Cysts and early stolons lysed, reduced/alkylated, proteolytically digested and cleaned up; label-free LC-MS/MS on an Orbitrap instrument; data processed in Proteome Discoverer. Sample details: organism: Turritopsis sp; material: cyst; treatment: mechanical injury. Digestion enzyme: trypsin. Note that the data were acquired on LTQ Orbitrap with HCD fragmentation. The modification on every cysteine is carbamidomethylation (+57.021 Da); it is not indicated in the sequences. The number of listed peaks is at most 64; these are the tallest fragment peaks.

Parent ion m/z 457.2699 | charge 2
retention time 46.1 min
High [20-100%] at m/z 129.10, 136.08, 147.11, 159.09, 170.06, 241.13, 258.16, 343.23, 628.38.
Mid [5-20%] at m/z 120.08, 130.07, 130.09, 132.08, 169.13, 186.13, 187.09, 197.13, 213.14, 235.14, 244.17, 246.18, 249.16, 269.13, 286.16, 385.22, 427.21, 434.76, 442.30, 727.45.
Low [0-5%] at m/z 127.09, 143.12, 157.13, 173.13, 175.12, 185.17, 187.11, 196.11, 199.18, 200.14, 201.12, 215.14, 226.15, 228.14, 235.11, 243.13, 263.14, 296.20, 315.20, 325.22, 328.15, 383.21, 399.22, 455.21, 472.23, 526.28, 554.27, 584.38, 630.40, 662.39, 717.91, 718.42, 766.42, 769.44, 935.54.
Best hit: WVWVPVK
Probability correct: 99%
Close rivals: none found
Modifications: none
Monoisotopic mass: 912.5222 Da
Share of listed intensity explained: 58%
Observed mass: 912.525 Da
Peak assignments: 129.10 y1-H2O | 130.09 y1-NH3 | 147.11 y1 | 159.09 immonium W | 169.13 internal VP-CO | 197.13 internal VP | 246.18 y2 | 258.16 a2 | 286.16 b2 | 296.20 internal VPV | 325.22 y3-H2O | 343.23 y3 | 383.21 internal WVP | 385.22 internal VWV | 442.30 y4 | 472.23 b3 | 628.38 y5 | 727.45 y6